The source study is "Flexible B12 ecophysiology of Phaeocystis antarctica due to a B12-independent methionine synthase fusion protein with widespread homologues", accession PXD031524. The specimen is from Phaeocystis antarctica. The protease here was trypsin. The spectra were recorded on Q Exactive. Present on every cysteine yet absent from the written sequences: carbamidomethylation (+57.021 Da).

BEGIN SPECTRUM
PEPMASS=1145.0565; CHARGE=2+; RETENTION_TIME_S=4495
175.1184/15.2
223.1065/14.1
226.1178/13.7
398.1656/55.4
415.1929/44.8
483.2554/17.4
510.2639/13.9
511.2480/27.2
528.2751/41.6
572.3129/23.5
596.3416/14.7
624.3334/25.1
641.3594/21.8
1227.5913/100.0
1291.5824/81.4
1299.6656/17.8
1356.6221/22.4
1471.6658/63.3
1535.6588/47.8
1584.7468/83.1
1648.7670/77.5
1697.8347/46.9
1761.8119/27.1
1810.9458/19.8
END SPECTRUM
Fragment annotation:
175.12  y(1)
1291.58  y(11)
1535.66  y(13)
1761.81  y(15)
415.19  b(5)
528.28  b(6)
641.36  b(7)
572.31  y(5)-CH4SO
1227.59  y(11)-CH4SO
1471.67  y(13)-CH4SO
1584.75  y(14)-CH4SO
1697.83  y(15)-CH4SO
398.17  b(5)-NH3
510.26  b(6)-H2O
511.25  b(6)-NH3
624.33  b(7)-NH3
Putative IDs:
* SGGNVLLLDEPTNDLDVNTM[Oxidation]R (strong, 90%)
Modifications: oxidation on M20
Calculated monoisotopic mass: 2288.0954 Da
Share of listed intensity explained: 78%
Cleavages seen: 6 of 20
Observed mass: 2288.098 Da
Residues whose order the peaks leave open: S1-V5, D9-E10, P11-M20